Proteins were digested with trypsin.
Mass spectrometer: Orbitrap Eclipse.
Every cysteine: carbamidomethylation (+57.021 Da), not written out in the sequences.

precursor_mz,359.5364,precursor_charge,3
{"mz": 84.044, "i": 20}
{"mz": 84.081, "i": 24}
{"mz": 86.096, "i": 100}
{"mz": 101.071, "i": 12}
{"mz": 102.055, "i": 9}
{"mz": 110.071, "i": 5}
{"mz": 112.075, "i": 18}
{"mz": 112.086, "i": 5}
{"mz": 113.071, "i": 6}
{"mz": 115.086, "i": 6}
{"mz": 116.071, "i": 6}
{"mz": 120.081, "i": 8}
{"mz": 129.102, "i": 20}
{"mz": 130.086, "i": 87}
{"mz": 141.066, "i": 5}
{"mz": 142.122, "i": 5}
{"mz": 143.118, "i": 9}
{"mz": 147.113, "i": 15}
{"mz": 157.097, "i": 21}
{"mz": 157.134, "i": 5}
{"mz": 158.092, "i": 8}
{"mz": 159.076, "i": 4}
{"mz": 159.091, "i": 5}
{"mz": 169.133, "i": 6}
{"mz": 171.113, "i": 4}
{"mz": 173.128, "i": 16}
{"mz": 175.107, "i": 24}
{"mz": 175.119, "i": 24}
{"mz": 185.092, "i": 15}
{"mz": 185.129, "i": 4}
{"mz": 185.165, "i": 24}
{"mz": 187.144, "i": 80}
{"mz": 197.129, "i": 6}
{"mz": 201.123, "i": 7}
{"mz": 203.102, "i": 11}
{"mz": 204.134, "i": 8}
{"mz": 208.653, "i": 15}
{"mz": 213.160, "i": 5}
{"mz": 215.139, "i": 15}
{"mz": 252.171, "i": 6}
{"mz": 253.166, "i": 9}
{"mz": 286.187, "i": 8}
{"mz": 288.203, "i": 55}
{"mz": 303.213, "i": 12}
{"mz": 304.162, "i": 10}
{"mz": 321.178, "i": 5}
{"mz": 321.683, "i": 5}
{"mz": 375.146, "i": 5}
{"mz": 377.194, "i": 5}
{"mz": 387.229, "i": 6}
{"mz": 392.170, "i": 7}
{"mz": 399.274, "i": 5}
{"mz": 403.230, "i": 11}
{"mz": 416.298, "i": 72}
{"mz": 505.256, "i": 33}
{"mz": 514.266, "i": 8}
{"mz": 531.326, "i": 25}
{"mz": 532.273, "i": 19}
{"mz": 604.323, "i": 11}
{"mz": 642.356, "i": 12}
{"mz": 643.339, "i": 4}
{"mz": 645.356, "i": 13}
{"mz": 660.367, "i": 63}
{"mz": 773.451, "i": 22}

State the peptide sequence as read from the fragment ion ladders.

The precursor m/z of 359.5364 at charge 3+ translates to a neutral mass of 1075.587 Da.

y series read C-terminus first; origin at water plus a proton (19.018):
y1 147.113: +128.095 = K
y2 303.213: +156.100 = R
y3 416.298: +113.085 = L/I
y4 531.326: +115.028 = D
y5 660.367: +129.041 = E
y6 773.451: +113.084 = L/I
From the last y ion to the whole peptide (MH+): 303.14 = tentatively M(+15.99) + R, order unknown

Result: <303.14>LEDLRK, incomplete where a mass is shown. L = Leu or Ile.

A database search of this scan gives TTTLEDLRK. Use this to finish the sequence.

- TTT: calculated 303.143, observed 303.14
The whole peptide comes to 1075.587 Da, against 1075.587 measured.

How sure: 0.99
Assignments: 84.044 [Imm-E-H2O], 84.081 [Imm-K-NH3], 86.096 [Imm-L/I], 102.055 [Imm-E], 112.086 [Imm-R-NH3], 129.102 [y1-H2O], 130.086 [y1-NH3], 147.113 [y1], 175.107 [a2], 185.092 [b2-H2O], 187.144 [TL-CO internal], 197.129 [TL-H2O internal], 203.102 [b2], 208.653 [y3^2+], 215.139 [TL internal], 286.187 [y2-NH3], 303.213 [y2], 321.683 [y5-H2O^2+], 387.229 [y6^2+], 399.274 [y3-NH3], 416.298 [y3], 514.266 [EDLR internal], 531.326 [y4], 642.356 [y5-H2O], 643.339 [y5-NH3], 660.367 [y5], 773.451 [y6]